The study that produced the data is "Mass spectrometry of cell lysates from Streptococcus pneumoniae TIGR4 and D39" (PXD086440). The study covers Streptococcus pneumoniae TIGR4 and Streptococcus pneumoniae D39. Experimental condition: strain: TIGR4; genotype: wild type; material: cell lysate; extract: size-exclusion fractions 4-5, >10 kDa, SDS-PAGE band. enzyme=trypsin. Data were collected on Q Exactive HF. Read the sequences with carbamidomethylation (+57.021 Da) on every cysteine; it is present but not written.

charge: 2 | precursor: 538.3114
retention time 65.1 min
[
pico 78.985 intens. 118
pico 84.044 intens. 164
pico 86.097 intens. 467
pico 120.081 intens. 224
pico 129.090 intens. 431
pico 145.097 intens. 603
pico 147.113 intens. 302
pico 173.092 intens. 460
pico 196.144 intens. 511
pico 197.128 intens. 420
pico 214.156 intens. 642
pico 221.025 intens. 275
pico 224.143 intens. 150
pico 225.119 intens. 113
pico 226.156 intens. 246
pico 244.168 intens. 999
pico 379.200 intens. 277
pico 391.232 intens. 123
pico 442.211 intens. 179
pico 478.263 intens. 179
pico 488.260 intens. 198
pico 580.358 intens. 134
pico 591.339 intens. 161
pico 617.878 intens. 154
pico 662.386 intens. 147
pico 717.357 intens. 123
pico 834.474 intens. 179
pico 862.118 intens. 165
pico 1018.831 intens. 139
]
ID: QIATALSFPK (prob. 99%)
Elemental formula: C50H82N12O14; Monoisotopic mass: 1074.6073 Da; Precursor error: +0.8 ppm; Protein's organism: Streptococcus pneumoniae; Measured neutral mass: 1074.608 Da
Interpreted peaks: Imm-Q-NH3 at 84.044, Imm-L/I at 86.097, Imm-F at 120.081, internal-AT-CO at 145.097, y1 at 147.113, internal-AT at 173.092, a2 at 214.156, b2-H2O at 224.143, y2-H2O at 226.156, y2 at 244.168, y3 at 391.232, y4 at 478.263, y5 at 591.339, y6 at 662.386, y8 at 834.474